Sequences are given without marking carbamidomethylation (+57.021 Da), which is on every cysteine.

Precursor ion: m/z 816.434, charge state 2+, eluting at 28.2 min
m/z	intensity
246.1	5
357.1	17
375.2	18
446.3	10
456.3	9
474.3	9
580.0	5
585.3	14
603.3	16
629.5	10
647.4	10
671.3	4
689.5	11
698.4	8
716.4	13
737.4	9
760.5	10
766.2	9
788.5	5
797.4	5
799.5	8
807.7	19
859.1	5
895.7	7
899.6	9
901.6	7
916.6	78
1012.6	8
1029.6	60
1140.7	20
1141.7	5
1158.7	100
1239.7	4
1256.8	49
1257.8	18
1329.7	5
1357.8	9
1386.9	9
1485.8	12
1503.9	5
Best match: TGSEVEIVGLRDTQK (0.99)
Chemical formula: C68H118N20O26 | Theoretical neutral mass: 1630.8526 Da | Share of listed intensity explained: 91% | Precursor neutral mass: 1630.853 Da
Explained peaks:
1158.7  y(10)
916.6  y(8)
1029.6  y(9)
1256.8  b(12)
1140.7  y(10)-H2O
807.7  p-H2O^2
1257.8  y(11)
375.2  b(4)
357.1  b(4)-H2O
603.3  b(6)
585.3  b(6)-H2O
716.4  b(7)
1485.8  b(14)
446.3  a(5)
760.5  y(6)
647.4  y(5)
629.5  y(11)^2
456.3  b(5)-H2O
1357.8  b(13)
737.4  y(13)^2
474.3  b(5)
1386.9  y(12)
766.2  y(14)^2
899.6  y(8)-NH3
1012.6  y(9)-NH3
698.4  b(7)-H2O
799.5  y(7)-H2O
1329.7  a(13)
797.4  b(8)-H2O
246.1  b(3)
580.0  y(10)^2

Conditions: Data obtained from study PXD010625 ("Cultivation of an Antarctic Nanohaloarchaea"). Sample conditions: run type: fraction series; organism: Candidatus Nanohaloarchaeum antarcticus with Halorubrum lacusprofundi (enrichment co-culture); material: cells (whole cell protein extract); extract: SDS-PAGE gel slice, in-gel trypsin digest; fraction: gel slice below 52 kDa. The protease used was trypsin. Acquisition instrument: Orbitrap Fusion Lumos. Fragment tolerance: 0.5 m/z.